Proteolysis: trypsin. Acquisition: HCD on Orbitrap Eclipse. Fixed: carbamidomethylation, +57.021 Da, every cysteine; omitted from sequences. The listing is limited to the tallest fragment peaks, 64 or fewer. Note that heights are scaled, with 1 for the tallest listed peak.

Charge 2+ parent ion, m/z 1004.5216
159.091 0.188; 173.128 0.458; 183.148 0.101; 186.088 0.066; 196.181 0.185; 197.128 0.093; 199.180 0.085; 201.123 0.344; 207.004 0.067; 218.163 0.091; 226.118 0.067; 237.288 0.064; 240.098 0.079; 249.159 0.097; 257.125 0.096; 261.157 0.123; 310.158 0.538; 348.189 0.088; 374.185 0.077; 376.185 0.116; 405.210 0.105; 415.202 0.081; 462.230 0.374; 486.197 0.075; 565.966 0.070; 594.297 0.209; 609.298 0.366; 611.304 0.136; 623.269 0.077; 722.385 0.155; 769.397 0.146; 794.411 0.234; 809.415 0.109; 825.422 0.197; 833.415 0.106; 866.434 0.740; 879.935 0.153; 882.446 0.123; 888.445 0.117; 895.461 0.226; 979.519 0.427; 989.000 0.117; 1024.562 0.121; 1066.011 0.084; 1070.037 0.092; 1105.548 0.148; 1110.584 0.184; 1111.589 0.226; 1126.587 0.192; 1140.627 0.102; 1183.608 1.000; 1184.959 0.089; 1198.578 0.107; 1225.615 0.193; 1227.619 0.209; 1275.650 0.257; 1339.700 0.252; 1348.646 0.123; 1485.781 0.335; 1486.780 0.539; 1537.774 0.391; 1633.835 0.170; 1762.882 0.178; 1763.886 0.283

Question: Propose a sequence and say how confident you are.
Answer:
#1 LTQQK[+226.0776]GFLGSLFGGSNK (0.90)

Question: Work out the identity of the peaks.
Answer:
y_12: 1183.608
y_9: 866.434
y_10: 979.519
y_13: 1537.774
y_5: 462.230
y_6: 609.298
b_5: 825.422
y_11: 1126.587
y_7: 722.385
y_13(2+): 769.397
y_2: 261.157
b_6: 882.446
y_15-18(2+): 888.445
y_8: 809.415
y_14(2+): 833.415
y_4: 405.210
b_2-18: 197.128
y_3: 348.189

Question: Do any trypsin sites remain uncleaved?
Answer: Missed cleavages: none.

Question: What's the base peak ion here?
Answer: m/z 1183.608 is labelled y_12, which refers to the last 12 residues (GFLGSLFGGSNK), charge 1+.

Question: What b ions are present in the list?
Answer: b5 and b6.